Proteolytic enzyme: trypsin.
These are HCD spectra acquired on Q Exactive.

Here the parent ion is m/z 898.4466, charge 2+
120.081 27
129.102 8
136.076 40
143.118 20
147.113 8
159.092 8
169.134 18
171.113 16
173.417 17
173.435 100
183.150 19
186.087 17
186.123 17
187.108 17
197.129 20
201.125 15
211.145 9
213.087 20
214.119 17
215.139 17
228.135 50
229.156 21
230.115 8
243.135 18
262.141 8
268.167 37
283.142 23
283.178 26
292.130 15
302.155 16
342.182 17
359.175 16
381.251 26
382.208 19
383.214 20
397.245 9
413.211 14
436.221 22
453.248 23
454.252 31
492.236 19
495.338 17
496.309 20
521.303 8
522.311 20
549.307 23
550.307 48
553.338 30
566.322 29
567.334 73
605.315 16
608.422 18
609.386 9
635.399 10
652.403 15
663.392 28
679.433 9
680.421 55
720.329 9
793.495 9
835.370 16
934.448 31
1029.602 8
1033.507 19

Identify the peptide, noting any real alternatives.
AVGMLYQVVDDITEDK [very high]

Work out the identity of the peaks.
129.10 y1-H2O | 136.08 imm Y | 143.12 a2 | 147.11 y1 | 171.11 b2 | 228.14 b3 | 262.14 y2 | 302.16 internal GML | 359.18 b4 | 454.25 b5-H2O | 492.24 y4 | 605.32 y5 | 835.37 y7 | 1033.51 y9

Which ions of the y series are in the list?
y1, y2, y4, y5, y7 and y9.

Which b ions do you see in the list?
b2, b3 and b4.

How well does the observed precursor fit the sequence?
Theoretical m/z 898.4428; mass error +4.3 ppm.